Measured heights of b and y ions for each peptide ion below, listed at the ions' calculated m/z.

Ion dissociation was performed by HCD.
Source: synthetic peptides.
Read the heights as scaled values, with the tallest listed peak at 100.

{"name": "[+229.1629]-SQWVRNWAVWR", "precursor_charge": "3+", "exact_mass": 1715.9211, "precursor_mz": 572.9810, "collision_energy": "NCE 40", "mzs": [175.12,317.20,361.20,443.76,445.26,460.27,500.78,531.30,593.82,629.34,631.34,636.84,678.87,700.87,717.38,730.41,771.91,831.43,1257.67], "intensities": [100.0,17.0,18.0,15.0,63.0,18.0,16.0,30.0,27.0,56.0,38.0,5.0,22.0,4.0,25.0,11.0,8.0,30.0,8.0], "ann": ["y1","b1","y2","b5++","b2","y3","b6++","y4","b7++","b8++","b3","y9++","b9++","y10++","y5","b4","b10++","y6","b8"]}

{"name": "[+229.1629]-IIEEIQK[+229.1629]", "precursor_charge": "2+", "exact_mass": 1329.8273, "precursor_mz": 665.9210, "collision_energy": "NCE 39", "mzs": [343.25,376.28,456.34,585.38,617.42,714.42,746.46,875.50,955.57,988.59], "intensities": [100.0,76.0,37.0,24.0,16.0,17.0,13.0,9.0,4.0,12.0], "ann": ["b1","y1","b2","b3","y3","b4","y4","y5","b6","y6"]}

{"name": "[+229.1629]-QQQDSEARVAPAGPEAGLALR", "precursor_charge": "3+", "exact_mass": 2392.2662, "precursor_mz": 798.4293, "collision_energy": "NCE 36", "mzs": [175.12,288.20,358.23,359.24,413.74,472.32,486.29,526.30,529.35,561.82,586.80,600.38,614.35,636.33,671.85,689.40,720.38,724.92,729.37,755.89,784.40,789.44,816.40,826.48,832.96,883.50,890.47,897.45,932.97,945.45,954.54,961.48,1016.48,1018.02,1018.53,1051.59,1053.54,1110.08,1122.63,1221.69,1342.69,1439.74], "intensities": [55.6,3.2,30.2,6.3,1.6,3.2,15.9,14.3,6.3,3.2,31.7,36.5,15.9,9.5,25.4,4.8,4.8,93.7,71.4,14.3,44.4,6.3,12.7,12.7,100.0,28.6,9.5,28.6,7.9,46.0,22.2,46.0,7.9,23.8,44.4,81.0,36.5,23.8,31.7,25.4,3.2,3.2], "ann": ["y1","y2","b1","y3","y8++","y4","b2","y11++","y5","y12++","b8++","y6","b3","b9++","b10++","y14++","b11++","y15++","b4","b12++","b13++","y16++","b5","y8","y17++","y9","y18++","b15++","b16++","b6","y10","b17++","b7","b18++","y20++","y11","b19++","b20++","y12","y13","b10","b11"]}

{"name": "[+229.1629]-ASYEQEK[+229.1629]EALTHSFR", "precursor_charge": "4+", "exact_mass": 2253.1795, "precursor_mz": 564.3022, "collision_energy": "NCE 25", "mzs": [175.12,273.64,301.21,322.19,324.17,380.71,388.24,409.22,416.23,439.92,480.75,482.93,525.62,546.28,551.30,568.64,616.00,645.01,647.33,647.86,659.38,680.35,694.03,712.38,723.90,747.90,760.41,787.93,804.44,808.40,831.45,852.45,854.96,937.45,960.49], "intensities": [9.0,44.0,2.0,7.0,46.0,17.0,15.0,45.0,39.0,7.0,6.0,3.0,13.0,83.0,67.0,3.0,15.0,8.0,100.0,43.0,42.0,55.0,7.0,90.0,37.0,93.0,52.0,21.0,57.0,18.0,21.0,4.0,35.0,4.0,14.0], "ann": ["y1","y4++","b1","y2","y5++","y6++","b2","y3","y7++","y9+++","y8++","y10+++","y11+++","y4","b3","y12+++","b12+++","b13+++","y5","b7++","y9++","b4","b14+++","b8++","y10++","b9++","y6","y11++","b10++","b5","y7","y12++","b11++","b6","y8"]}

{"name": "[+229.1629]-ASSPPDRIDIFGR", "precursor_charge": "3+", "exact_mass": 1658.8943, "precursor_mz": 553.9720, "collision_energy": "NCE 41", "mzs": [175.12,232.14,301.21,379.21,388.24,438.76,470.76,475.27,492.29,496.27,527.30,544.80,584.81,593.32,607.32,636.84,641.35,680.35,714.89,720.40,743.40,784.40,876.51,1168.62], "intensities": [32.0,8.0,14.0,13.0,23.0,33.0,11.0,85.0,64.0,1.0,2.0,2.0,100.0,13.0,27.0,4.0,8.0,6.0,4.0,20.0,7.0,16.0,1.0,8.0], "ann": ["y1","y2","b1","y3","b2","y7++","b7++","b3","y4","y8++","b8++","y9++","b9++","y10++","y5","y11++","b10++","y12++","b11++","y6","b12++","b6","y7","b9"]}

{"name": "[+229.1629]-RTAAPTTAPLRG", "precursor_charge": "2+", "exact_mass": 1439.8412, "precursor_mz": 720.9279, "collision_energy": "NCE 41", "mzs": [232.14,386.27,414.25,442.28,464.77,500.29,513.31,548.82,614.36,629.39,683.41,812.46,827.49,883.50,928.54,954.54,999.58,1055.58,1209.72], "intensities": [15.0,39.0,15.0,36.0,46.0,42.0,27.0,11.0,8.0,19.0,23.0,62.0,14.0,46.0,35.0,70.0,62.0,100.0,13.0], "ann": ["y2","b1","b6++","y4","b7++","b8++","y5","b9++","y6","b4","b11++","y8","b6","y9","b7","y10","b8","y11","b10"]}

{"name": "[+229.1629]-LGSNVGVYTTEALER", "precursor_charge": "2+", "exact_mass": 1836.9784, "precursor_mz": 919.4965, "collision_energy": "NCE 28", "mzs": [175.12,304.16,343.25,400.28,417.25,487.31,488.28,601.35,617.33,700.42,718.37,757.44,819.42,856.51,982.48,1019.57,1081.55,1120.62,1138.57,1221.67,1237.64,1350.71,1351.69,1421.75,1438.72,1495.74,1534.83,1663.87], "intensities": [100.0,8.0,79.0,23.0,4.0,24.0,70.0,42.0,8.0,57.0,11.0,25.0,12.0,65.0,32.0,26.0,10.0,14.0,64.0,7.0,19.0,31.0,23.0,13.0,11.0,46.0,6.0,22.0], "ann": ["y1","y2","b1","b2","y3","b3","y4","b4","y5","b5","y6","b6","y7","b7","y8","b8","y9","b9","y10","b10","y11","b11","y12","b12","y13","y14","b13","b14"]}

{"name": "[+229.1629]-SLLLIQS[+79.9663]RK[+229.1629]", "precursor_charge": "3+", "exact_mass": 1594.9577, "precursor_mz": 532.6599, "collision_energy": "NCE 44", "mzs": [266.69,317.20,376.28,430.29,532.38,543.37,656.45,769.54,897.60], "intensities": [9.0,22.0,42.0,57.0,72.0,100.0,62.0,9.0,1.0], "ann": ["y2++","b1","y1","b2","y2","b3","b4","b5","b6"]}

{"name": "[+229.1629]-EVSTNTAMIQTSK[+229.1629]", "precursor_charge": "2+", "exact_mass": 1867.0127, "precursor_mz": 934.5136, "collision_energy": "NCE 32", "mzs": [359.21,376.28,458.28,463.31,545.31,564.36,646.36,692.41,760.40,805.50,861.45,932.49,936.54,1007.58,1063.53,1108.62,1176.61,1222.67,1304.67,1323.71,1405.72,1410.75,1492.75,1509.81], "intensities": [100.0,52.0,68.0,48.0,36.0,64.0,32.0,80.0,36.0,48.0,36.0,52.0,40.0,32.0,68.0,28.0,40.0,20.0,24.0,20.0,12.0,40.0,8.0,24.0], "ann": ["b1","y1","b2","y2","b3","y3","b4","y4","b5","y5","b6","b7","y6","y7","b8","y8","b9","y9","b10","y10","b11","y11","b12","y12"]}

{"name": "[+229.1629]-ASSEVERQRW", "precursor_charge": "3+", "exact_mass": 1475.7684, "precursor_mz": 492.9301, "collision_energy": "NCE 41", "mzs": [205.10,301.21,323.18,361.20,388.24,437.24,475.27,489.26,494.77,545.28,558.80,588.79,604.31,645.36,703.38,774.40,832.42], "intensities": [6.0,16.0,7.0,6.0,26.0,12.0,55.0,15.0,11.0,3.0,8.0,7.0,100.0,3.0,14.0,3.0,9.0], "ann": ["y1","b1","y4++","y2","b2","y6++","b3","y3","b7++","y8++","b8++","y9++","b4","y4","b5","y5","b6"]}

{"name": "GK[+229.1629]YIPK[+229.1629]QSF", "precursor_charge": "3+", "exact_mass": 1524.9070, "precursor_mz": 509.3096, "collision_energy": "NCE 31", "mzs": [166.09,253.12,415.29,418.25,573.38,578.35,637.41,691.43,738.43,835.49], "intensities": [9.0,4.0,37.0,6.0,8.0,94.0,5.0,10.0,7.0,100.0], "ann": ["y1","y2","b2","y5++","b6++","b3","b7++","b4","y4","y5"]}

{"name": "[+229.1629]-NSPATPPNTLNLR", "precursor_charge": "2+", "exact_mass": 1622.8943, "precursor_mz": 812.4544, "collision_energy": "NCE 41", "mzs": [175.12,288.20,344.21,402.25,414.24,431.25,462.77,515.33,528.30,599.34,616.38,700.38,730.42,797.44,827.47,924.53,1008.53,1025.57,1096.61,1193.66,1280.70], "intensities": [58.0,11.0,100.0,11.0,2.0,70.0,5.0,15.0,5.0,52.0,11.0,70.0,5.0,2.0,18.0,73.0,6.0,9.0,8.0,34.0,11.0], "ann": ["y1","y2","b1","y3","y7++","b2","y8++","y4","b3","b4","y5","b5","y6","b6","y7","y8","b8","y9","y10","y11","y12"]}

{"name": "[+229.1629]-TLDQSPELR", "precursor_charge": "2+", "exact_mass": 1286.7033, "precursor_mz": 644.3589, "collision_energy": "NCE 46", "mzs": [175.12,288.20,331.22,417.25,444.30,479.25,514.30,559.33,601.33,687.39,729.39,774.42,844.42,871.47,957.50,1000.51], "intensities": [100.0,89.0,43.0,2.0,22.0,7.0,19.0,91.0,8.0,29.0,32.0,18.0,4.0,1.0,3.0,3.0], "ann": ["y1","y2","b1","y3","b2","y8++","y4","b3","y5","b4","y6","b5","y7","b6","y8","b7"]}

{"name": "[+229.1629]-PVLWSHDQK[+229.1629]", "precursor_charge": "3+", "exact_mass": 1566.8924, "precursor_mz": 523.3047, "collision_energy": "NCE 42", "mzs": [327.22,376.28,378.71,422.23,426.29,475.28,504.33,515.27,532.79,539.38,571.81,596.82,619.36,725.45,756.42,812.49,843.45,1029.53,1064.57], "intensities": [3.0,49.0,30.0,7.0,77.0,3.0,77.0,2.0,10.0,100.0,2.0,2.0,64.0,27.0,12.0,26.0,12.0,3.0,2.0], "ann": ["b1","y1","y4++","y5++","b2","b6++","y2","y6++","b7++","b3","y7++","b8++","y3","b4","y4","b5","y5","y6","b7"]}